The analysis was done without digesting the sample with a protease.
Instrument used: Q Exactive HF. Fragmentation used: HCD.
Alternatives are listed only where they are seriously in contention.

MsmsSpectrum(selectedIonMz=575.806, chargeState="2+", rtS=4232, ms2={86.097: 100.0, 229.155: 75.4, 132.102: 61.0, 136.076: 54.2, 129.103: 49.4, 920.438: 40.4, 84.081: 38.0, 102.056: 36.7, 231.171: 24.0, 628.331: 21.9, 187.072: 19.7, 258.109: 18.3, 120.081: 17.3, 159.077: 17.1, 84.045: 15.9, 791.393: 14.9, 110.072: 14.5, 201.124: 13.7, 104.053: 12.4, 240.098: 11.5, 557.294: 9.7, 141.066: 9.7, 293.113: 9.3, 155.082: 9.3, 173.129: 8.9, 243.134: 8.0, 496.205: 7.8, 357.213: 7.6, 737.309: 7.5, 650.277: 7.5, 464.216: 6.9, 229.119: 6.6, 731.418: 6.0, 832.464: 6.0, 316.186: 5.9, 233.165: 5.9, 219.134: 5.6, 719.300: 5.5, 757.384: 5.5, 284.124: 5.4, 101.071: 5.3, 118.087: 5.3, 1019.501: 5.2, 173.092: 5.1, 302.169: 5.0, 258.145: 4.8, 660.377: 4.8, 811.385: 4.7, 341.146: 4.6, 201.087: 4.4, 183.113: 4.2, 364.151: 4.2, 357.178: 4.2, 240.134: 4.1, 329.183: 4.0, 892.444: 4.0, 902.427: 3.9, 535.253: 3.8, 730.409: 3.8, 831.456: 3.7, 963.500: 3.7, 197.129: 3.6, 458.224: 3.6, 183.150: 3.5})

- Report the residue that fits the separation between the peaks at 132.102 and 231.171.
  The gap equals 99.069 and corresponds to valine (V), which has a residue mass of 99.068.

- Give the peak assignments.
  imm(E-H2O) = 84.045, imm(K-NH3) = 84.081, imm(L/I) = 86.097, imm(E) = 102.056, y1 = 132.102, imm(Y) = 136.076, y2 = 231.171, b2-H2O = 240.134, b2 = 258.145, b3 = 357.213, internal-EAY = 364.151, b5 = 557.294, b6 = 628.331, b7 = 791.393, a8 = 892.444, b8-H2O = 902.427, b8 = 920.438, b9 = 1019.501

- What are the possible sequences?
  KEVAEAYEVL
Confidence: 0.99